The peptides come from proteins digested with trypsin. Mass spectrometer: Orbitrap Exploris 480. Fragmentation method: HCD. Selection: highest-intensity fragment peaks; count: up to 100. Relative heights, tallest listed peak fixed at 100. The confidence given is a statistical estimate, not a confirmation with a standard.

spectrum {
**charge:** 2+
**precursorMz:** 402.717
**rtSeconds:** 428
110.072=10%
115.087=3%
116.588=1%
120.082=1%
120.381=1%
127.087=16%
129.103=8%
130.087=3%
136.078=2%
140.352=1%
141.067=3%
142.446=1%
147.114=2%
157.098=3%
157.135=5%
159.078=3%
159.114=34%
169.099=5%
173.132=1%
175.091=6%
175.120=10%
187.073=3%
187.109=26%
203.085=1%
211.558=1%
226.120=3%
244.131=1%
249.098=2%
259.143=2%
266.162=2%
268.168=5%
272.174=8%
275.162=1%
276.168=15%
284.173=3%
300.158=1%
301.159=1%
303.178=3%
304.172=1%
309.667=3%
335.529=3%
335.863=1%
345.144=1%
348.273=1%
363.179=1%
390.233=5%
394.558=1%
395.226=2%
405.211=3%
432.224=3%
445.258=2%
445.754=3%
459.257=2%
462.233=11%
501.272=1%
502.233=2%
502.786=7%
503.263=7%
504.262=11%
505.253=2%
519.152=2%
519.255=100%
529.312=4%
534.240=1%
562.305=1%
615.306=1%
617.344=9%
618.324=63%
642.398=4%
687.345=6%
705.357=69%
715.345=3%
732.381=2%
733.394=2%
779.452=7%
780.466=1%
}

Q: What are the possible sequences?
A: VSVGGETR
Confidence: 99%

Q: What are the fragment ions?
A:
175.12,y1
276.17,y2
405.21,y3
462.23,y4
519.26,y5
618.32,y6
309.67,y6++
705.36,y7
187.11,b2
259.14,y2-NH3
502.23,y5-NH3
687.35,y7-H2O
169.10,b2-H2O
268.17,b3-H2O
159.11,a2
129.10,int. VG-CO
157.10,int. VG
159.08,int. GE-CO
187.07,int. GE
226.12,int. SVG-H2O
244.13,int. SVG
345.14,int. GGET

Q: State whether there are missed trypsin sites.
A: There are none.